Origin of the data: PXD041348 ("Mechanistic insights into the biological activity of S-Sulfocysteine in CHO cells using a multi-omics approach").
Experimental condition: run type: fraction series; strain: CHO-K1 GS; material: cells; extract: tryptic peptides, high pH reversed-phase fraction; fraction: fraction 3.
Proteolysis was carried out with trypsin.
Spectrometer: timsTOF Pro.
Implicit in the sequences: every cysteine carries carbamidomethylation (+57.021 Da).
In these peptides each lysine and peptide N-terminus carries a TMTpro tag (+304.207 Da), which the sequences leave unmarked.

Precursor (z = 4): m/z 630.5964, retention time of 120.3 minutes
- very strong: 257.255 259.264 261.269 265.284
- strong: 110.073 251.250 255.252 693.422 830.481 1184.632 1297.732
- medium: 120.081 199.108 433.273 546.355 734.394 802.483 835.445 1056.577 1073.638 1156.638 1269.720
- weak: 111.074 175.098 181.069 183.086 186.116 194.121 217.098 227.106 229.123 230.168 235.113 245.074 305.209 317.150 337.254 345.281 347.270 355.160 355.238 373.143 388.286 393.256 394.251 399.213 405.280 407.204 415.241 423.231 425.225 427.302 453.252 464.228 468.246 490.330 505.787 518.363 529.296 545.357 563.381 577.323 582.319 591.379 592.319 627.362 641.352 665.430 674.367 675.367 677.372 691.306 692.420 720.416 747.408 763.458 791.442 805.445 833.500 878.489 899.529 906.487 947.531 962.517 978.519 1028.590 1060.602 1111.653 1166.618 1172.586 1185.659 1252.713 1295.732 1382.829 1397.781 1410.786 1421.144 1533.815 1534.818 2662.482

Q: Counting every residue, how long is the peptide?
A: It contains 17 residues.

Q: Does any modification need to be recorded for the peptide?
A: No, none.

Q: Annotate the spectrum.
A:
b1: 433.27
b2: 546.36
b3: 693.42
b4: 830.48
b6: 1056.58
b7: 1184.63
b7-H2O: 1166.62
a1: 405.28
a2: 518.36
a3: 665.43
a4: 802.48
a7: 1156.64
PEQ internal: 355.16
PEQL internal: 468.25
TGK internal: 591.38
KED internal: 677.37
TGKE internal: 720.42
GKED internal: 734.39
imm(H): 110.07
imm(F): 120.08

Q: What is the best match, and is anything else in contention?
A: QLFHPEQLITGKEDAAN
Match confidence: secure